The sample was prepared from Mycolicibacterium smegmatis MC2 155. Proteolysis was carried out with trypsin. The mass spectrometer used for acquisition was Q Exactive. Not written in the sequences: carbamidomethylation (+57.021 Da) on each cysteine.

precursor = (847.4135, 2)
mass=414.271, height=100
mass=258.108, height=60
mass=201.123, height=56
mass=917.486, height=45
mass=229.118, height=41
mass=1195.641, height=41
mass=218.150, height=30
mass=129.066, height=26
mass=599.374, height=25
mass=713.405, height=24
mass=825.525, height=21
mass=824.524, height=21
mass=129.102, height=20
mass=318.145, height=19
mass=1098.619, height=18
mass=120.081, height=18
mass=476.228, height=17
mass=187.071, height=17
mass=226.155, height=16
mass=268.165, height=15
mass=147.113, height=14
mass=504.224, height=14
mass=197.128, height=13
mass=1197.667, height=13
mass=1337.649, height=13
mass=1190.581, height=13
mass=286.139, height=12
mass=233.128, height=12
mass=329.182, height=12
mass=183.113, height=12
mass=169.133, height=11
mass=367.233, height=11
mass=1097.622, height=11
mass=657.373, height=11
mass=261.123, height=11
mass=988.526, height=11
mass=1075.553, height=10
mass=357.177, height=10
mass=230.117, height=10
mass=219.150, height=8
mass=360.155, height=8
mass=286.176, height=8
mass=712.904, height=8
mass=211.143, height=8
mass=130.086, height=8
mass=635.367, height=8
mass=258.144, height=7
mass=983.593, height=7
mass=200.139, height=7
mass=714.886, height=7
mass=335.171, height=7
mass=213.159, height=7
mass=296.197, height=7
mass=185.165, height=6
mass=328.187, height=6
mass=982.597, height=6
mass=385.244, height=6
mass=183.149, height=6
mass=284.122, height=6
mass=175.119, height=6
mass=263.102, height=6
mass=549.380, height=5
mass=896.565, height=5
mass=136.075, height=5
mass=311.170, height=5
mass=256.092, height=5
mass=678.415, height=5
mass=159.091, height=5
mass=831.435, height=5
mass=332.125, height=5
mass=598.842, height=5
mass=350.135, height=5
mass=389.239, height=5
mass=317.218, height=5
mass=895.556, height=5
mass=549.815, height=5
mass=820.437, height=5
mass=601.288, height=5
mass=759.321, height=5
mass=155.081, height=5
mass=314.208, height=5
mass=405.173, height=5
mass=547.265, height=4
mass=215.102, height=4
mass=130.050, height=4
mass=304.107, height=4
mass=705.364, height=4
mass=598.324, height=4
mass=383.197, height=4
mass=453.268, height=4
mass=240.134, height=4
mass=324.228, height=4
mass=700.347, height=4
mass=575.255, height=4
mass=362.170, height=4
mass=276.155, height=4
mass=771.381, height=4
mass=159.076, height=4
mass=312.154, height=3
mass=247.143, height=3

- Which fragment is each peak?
  120.08: F immonium, 129.07: b2, 129.10: y1-18, 130.09: y1-17, 136.08: Y immonium, 147.11: y1, 159.09: W immonium, 200.14: y2-18, 201.12: y2-17, 218.15: y2, 258.11: b3, 268.17: internal PVA, 286.14: internal GEV, 317.22: y3, 318.15: internal PYG, 329.18: a4, 332.13: internal FDS-18, 350.14: internal FDS, 357.18: b4, 362.17: internal VFD, 414.27: y4, 504.22: internal PYGW, 657.37: y6, 700.35: internal PYGWPV, 820.44: y7, 917.49: y8, 988.53: y9, 1075.55: y10, 1190.58: y11, 1337.65: y12

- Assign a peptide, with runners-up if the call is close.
    AGEVFDSAPYGWPVAK | very high

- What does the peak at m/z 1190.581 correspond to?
  What appears at m/z 1190.581 is y11, namely the last 11 residues (DSAPYGWPVAK), charge 1+.

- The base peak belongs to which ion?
  At m/z 414.271: y4, corresponding to the last 4 residues (PVAK), charge 1+.

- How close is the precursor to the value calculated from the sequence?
  The expected m/z is 847.4147, making the error -1.4 ppm.

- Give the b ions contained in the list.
  b2, b3 and b4.